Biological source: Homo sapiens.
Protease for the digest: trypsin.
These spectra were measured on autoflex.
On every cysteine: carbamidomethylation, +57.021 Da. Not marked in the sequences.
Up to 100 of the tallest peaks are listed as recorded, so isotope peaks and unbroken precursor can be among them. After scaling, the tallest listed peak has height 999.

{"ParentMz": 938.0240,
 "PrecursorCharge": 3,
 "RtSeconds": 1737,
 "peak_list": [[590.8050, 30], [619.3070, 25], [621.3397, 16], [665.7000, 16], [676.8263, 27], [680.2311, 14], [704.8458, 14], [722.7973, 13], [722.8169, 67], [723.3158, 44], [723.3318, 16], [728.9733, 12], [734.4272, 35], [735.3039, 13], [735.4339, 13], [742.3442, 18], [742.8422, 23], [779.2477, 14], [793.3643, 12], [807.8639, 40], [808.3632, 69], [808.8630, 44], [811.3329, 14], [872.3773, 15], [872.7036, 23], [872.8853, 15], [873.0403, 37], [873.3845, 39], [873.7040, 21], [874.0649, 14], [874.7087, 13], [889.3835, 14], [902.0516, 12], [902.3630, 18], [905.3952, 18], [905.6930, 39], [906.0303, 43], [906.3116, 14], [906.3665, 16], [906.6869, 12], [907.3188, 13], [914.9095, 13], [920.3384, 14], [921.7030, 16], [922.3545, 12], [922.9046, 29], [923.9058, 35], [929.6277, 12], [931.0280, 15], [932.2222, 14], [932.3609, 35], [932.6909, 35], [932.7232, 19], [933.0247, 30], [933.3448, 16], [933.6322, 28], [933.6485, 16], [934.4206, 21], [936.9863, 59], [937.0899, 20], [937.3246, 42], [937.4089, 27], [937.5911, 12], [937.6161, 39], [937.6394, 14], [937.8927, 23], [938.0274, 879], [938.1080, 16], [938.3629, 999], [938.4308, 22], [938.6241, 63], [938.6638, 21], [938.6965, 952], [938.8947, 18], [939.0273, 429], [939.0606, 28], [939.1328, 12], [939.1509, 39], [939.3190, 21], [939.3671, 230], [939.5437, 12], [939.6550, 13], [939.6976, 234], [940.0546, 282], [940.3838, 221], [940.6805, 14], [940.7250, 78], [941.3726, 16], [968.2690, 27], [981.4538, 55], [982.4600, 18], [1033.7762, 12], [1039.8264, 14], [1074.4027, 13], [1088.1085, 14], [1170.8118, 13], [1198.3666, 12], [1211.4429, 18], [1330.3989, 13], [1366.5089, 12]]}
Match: KQQHVISTEEGDMMETNS(+79.97)T(+79.97)DDEK (prob. 85%); KQQHVISTEEGDMMET(+79.97)NS(+79.97)TDDEK (prob. 10%); KQQHVISTEEGDMMET(+79.97)NST(+79.97)DDEK (prob. 5%)
Calculated mass: 2811.0654 Da; Matched intensity: 38%; Bonds covered: 10 of 22; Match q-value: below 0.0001; Protein match: Histone deacetylase complex subunit SAP130 (SAP130, Q9H0E3); Location: 838-860; Protein's organism: Homo sapiens; Neutral mass: 2811.050 Da; Order taken from the database: K1-V5, S7-E10, N17-D20, D21-K23
Peaks accounted for (first sequence): 968.2690 y7; 1198.3666 y9 +ET; 1039.8264 y17²⁺; 621.3397 b5; 734.4272 b6 +I; 590.8050 b10²⁺; 619.3070 b11²⁺ +G; 676.8263 b12²⁺ +D; 742.3442 b13²⁺ +M; 807.8639 b14²⁺ +M; 872.3773 b15²⁺ +E; 922.9046 b16²⁺ +T; 1211.4429 b20²⁺; 932.3609 p-NH3³⁺; 938.0274 p³⁺; 735.4339 b6 M+1; 742.8422 b13²⁺ M+1; 808.3632 b14²⁺ M+1; 808.8630 b14²⁺ M+2; 872.8853 b15²⁺ M+1; 932.6909 p-NH3³⁺ M+1; 933.0247 p-NH3³⁺ M+2; 938.3629 p³⁺ M+1